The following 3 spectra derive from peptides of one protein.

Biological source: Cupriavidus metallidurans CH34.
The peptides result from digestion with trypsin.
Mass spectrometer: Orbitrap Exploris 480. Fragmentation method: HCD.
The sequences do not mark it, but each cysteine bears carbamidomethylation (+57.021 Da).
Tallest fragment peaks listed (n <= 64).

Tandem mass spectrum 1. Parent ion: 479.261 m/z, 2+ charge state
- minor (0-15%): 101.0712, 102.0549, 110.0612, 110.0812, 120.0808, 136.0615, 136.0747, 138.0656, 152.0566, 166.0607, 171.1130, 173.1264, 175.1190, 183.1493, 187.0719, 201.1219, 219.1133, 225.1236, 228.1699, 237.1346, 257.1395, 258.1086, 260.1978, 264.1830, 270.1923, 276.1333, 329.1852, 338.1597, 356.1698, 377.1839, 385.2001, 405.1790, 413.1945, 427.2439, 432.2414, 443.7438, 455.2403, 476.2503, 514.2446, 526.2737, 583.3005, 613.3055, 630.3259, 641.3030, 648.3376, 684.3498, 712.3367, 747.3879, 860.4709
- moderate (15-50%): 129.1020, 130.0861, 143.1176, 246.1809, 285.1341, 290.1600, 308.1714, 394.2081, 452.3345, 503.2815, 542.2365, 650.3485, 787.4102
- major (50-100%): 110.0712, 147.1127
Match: AVHFAGEVK [almost certain]
Peak identities: {"147.1127": "y1", "246.1809": "y2", "432.2414": "y4", "503.2815": "y5", "650.3485": "y6", "787.4102": "y7", "394.2081": "y7²⁺", "443.7438": "y8²⁺", "171.1130": "b2", "308.1714": "b3", "455.2403": "b4", "526.2737": "b5", "583.3005": "b6", "712.3367": "b7", "129.1020": "y1-H2O", "130.0861": "y1-NH3", "228.1699": "y2-H2O", "385.2001": "y7-H2O²⁺", "290.1600": "b3-H2O", "143.1176": "a2", "427.2439": "a4", "684.3498": "a7", "187.0719": "int(GE)", "219.1133": "int(FA)", "237.1346": "int(VH)", "257.1395": "int(HF-CO)", "258.1086": "int(AGE)", "276.1333": "int(FAG)", "285.1341": "int(HF)", "356.1698": "int(HFA)", "405.1790": "int(FAGE)", "413.1945": "int(HFAG)", "102.0549": "imm. E", "110.0712": "imm. H", "120.0808": "imm. F"}

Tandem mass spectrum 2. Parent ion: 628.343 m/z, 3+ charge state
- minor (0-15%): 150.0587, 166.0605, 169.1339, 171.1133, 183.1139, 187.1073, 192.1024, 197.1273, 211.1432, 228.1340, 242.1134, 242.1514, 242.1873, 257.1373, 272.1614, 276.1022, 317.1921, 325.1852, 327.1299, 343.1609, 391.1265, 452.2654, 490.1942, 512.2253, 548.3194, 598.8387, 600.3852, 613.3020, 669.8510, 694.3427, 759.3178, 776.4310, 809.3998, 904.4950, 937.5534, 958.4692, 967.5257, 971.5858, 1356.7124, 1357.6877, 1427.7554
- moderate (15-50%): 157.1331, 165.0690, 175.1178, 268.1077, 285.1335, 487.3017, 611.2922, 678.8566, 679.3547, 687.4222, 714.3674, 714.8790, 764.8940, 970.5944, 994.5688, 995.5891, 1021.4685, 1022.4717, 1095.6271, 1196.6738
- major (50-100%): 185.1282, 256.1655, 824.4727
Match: LAAVTACTTGLHSIGLAAR [almost certain]
Peak identities: {"175.1178": "y1", "317.1921": "y3", "487.3017": "y5", "600.3852": "y6", "687.4222": "y7", "824.4727": "y8", "937.5534": "y9", "994.5688": "y10", "1095.6271": "y11", "548.3194": "y11²⁺", "1196.6738": "y12", "598.8387": "y12²⁺", "1356.7124": "y13", "678.8566": "y13²⁺", "1427.7554": "y14", "714.3674": "y14²⁺", "764.8940": "y15²⁺", "185.1282": "b2", "256.1655": "b3", "669.8510": "y13-H2O²⁺", "157.1331": "a2", "171.1133": "int(AV)", "242.1514": "int(AAV)", "272.1614": "int(AVT)", "679.3547": "y13²⁺ iso1"}

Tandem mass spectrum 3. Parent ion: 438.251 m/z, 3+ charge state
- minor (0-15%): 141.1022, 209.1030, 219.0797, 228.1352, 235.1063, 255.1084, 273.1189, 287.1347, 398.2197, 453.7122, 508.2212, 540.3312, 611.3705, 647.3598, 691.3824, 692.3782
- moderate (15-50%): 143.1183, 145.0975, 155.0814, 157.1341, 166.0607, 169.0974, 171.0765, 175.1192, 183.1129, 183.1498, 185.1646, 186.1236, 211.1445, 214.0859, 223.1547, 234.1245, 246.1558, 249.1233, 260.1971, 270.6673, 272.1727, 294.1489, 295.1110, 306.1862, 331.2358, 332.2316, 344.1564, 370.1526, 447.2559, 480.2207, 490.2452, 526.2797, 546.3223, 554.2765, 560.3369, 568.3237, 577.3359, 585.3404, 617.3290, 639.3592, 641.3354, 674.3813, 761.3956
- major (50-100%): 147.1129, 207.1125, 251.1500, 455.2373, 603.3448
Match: IHFGIAAGSQALK [almost certain]
Peak identities: {"147.1129": "y1", "260.1971": "y2", "331.2358": "y3", "546.3223": "y5", "603.3448": "y6", "674.3813": "y7", "251.1500": "b2", "398.2197": "b3", "455.2373": "b4", "568.3237": "b5", "639.3592": "b6", "585.3404": "y6-H2O", "692.3782": "b7-H2O", "223.1547": "a2", "540.3312": "a5", "255.1084": "int(GSQ-H2O)", "273.1189": "int(GSQ)", "287.1347": "int(SQA)", "344.1564": "int(AGSQ)"}

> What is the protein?
3-oxoacyl-[acyl-carrier-protein] synthase 2 (fabF, Q1LKM3).

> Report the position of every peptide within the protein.
AVHFAGEVK (47-55), IHFGIAAGSQALK (75-87), LAAVTACTTGLHSIGLAAR (158-176).

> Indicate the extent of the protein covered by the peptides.
That is 41 of 410 residues, so 10%.